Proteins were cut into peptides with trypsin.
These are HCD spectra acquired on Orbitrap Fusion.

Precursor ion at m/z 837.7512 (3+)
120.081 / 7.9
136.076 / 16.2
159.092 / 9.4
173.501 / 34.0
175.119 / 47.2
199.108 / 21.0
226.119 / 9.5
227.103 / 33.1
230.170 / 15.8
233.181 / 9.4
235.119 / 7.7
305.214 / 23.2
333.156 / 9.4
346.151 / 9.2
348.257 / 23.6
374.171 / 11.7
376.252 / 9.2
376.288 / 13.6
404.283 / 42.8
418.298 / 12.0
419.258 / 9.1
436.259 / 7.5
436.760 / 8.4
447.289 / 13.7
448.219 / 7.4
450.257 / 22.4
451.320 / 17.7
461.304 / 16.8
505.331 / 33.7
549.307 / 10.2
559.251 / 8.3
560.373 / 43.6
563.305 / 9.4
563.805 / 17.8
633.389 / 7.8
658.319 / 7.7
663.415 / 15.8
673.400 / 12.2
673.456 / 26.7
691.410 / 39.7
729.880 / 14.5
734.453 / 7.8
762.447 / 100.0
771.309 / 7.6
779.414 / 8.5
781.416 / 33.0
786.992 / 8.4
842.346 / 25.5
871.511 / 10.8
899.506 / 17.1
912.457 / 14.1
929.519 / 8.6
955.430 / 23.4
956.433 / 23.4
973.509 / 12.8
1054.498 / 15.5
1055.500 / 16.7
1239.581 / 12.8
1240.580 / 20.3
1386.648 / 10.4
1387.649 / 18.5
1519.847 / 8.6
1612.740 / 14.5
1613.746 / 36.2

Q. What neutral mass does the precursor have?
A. Taking the proton mass 1.00728 off the m/z and then multiplying by 3 gives 2510.232 Da.

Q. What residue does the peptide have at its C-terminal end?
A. Arginine [R].

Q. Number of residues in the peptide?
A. 19 residues in total.

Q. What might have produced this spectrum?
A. [TMTpro]-VTWAHPEFGQVLASC[Carbamidomethyl]SFDR
ID confidence: very strong, 99%

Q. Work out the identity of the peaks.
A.
* 175.119 = y1
* 771.309 = y6
* 842.346 = y7
* 955.430 = y8
* 1054.498 = y9
* 1239.581 = y11
* 1386.648 = y12
* 1612.740 = y14
* 404.283 = b1
* 505.331 = b2
* 691.410 = b3
* 762.447 = b4
* 899.506 = b5
* 450.257 = b5(2+)
* 563.305 = b7(2+)
* 673.400 = b3-H2O
* 376.288 = a1
* 663.415 = a3
* 734.453 = a4
* 871.511 = a5
* 199.108 = internal PE-CO
* 227.103 = internal PE
* 235.119 = internal HP
* 333.156 = internal FGQ
* 374.171 = internal PEF
* 559.251 = internal PEFGQ
* 658.319 = internal PEFGQV
* 120.081 = Imm-F
* 159.092 = Imm-W
* 305.214 = cleaved tag
* 956.433 = y8+i
* 1055.500 = y9+i

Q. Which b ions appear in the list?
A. b1, b2, b3, b4, b5 and b7.

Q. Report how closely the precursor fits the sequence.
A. Theoretical m/z 837.7518; mass error -0.8 ppm.

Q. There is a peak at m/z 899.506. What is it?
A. It is b5 at m/z 899.506: the first 5 residues (VTWAH), charge 1+.